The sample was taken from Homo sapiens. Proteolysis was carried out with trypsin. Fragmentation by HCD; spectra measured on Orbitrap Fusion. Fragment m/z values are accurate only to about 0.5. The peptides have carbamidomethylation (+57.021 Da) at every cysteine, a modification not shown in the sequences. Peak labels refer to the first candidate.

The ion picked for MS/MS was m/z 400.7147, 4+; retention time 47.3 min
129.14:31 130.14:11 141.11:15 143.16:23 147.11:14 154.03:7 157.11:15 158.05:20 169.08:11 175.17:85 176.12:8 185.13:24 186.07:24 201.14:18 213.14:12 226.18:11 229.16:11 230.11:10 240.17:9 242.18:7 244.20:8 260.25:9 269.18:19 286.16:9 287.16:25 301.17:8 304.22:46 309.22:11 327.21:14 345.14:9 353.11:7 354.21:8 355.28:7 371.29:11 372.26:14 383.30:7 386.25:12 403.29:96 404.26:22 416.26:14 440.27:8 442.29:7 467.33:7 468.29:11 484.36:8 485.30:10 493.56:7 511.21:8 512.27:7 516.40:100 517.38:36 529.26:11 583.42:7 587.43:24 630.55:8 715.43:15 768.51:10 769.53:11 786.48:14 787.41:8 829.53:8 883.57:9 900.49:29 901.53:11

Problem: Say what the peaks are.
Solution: 175.17 y_1 +R | 304.22 y_2 +E | 403.29 y_3 +V | 516.40 y_4 +I | 587.43 y_5 +A | 301.17 b_3 +AND | 416.26 b_4 +D | 529.26 b_5 +L | 786.48 b_7 +KE | 900.49 b_8 +N | 287.16 y_2-NH3 | 386.25 y_3-NH3 | 511.21 b_5-H2O | 404.26 y_3 M+1 | 517.38 y_4 M+1 | 787.41 b_7 M+1 | 901.53 b_8 M+1

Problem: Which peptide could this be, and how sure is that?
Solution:
- ANDDLKENIAIVER - almost certain, 99%

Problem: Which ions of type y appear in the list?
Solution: y1, y2, y3, y4 and y5.

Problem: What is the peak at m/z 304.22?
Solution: Peak at m/z 304.22, assigned y_2: the last 2 residues (ER), charge 1+.

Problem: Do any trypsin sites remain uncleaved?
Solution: It contains 1, located after K6.